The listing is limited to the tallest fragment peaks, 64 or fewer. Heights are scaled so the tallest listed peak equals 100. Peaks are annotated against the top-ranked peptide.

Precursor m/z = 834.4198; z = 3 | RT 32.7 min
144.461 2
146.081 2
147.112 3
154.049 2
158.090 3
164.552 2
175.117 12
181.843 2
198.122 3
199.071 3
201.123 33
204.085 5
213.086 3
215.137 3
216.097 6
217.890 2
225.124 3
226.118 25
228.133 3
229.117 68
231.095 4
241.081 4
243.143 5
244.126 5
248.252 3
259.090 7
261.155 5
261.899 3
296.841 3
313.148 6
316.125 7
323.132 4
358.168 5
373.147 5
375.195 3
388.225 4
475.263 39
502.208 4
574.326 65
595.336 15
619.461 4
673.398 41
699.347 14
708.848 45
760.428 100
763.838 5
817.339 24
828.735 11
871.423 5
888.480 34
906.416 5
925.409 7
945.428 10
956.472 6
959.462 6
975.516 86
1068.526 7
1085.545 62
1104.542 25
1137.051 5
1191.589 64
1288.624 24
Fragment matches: y(1)+ (175.12) | y(3)+ (388.23) | y(4)+ (475.26) | y(5)+ (574.33) | y(6)+ (673.40) | y(7)+ (760.43) | y(8)+ (888.48) | y(9)+ (975.52) | y(10)+ (1104.54) | y(11)+ (1191.59) | y(13)++ (708.85) | y(17)++ (959.46) | y(20)++ (1137.05) | b(2)+ (229.12) | b(9)+ (1085.55) | b(12)++ (699.35) | b(15)++ (871.42) | y(1)-NH3+ (158.09) | b(9)-NH3+ (1068.53) | b(16)-NH3++ (906.42) | a(2)+ (201.12) | parent-NH3+++ (828.74) | int. PQ-CO (198.12) | int. QS (216.10) | int. PQ (226.12) | int. IN (228.13) | int. EE-CO (231.10) | int. EE-H2O (241.08) | int. NK (243.14) | int. KD (244.13) | int. EE (259.09) | int. PQS (313.15) | int. NKD (358.17) | int. DKEE (502.21)
Assignment: VEINKDKEEPQSESQSVVSNVR
Est. probability: 99%
Mods: none
Molecular formula: C103H173N31O41
Matched intensity: 83%
Backbone bonds with an ion: 13 of 21
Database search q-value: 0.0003
Precursor neutral mass: 2500.238 Da
Stretches of unproven order: V1-E2, I3-K5, D6-E9, P10-Q11, N20-V21

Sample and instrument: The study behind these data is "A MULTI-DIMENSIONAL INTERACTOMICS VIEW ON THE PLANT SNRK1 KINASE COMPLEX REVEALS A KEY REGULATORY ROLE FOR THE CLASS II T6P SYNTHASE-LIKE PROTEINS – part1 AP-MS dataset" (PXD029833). The sample was taken from Arabidopsis thaliana. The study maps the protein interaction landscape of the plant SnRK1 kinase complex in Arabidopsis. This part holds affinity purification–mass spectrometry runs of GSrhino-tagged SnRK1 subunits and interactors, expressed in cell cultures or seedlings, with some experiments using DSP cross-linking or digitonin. The proteins had been digested by trypsin.